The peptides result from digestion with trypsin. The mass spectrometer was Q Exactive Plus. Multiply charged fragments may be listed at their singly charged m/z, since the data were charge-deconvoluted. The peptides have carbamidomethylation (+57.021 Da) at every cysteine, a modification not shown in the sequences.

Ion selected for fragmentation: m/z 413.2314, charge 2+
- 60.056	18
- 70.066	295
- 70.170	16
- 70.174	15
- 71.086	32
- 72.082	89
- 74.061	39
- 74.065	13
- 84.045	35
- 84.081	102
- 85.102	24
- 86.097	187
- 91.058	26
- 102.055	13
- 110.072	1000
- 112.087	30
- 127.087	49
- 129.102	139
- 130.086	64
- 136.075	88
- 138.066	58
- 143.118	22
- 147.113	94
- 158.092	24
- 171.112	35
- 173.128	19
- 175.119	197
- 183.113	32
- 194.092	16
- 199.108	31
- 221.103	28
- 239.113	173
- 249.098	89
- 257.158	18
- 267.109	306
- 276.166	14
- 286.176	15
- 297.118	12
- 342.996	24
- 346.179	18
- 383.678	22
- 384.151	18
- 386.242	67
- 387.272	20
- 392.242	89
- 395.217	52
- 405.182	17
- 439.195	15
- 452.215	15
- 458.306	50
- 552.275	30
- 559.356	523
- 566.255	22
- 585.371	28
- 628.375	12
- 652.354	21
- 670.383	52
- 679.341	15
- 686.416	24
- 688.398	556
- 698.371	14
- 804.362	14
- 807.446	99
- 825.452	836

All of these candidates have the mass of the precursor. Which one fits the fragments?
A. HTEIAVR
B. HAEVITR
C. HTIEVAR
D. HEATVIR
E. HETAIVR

Answer: E
Counting the matched b and y ions gives 5 for A, 3 for B, 3 for C, 6 for D and 8 for E.

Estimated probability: 99%
Peaks accounted for:
175.12	y1
387.27	y3
458.31	y4
559.36	y5
688.40	y6
267.11	b2
439.20	b4
552.28	b5
158.09	y1-NH3
257.16	y2-NH3
670.38	y6-H2O
249.10	b2-H2O
239.11	a2
825.45	precursor
286.18	int. TAI
72.08	imm(V)
74.06	imm(T)
84.05	imm(E-H2O)
86.10	imm(L/I)
102.06	imm(E)
110.07	imm(H)
112.09	imm(R-NH3)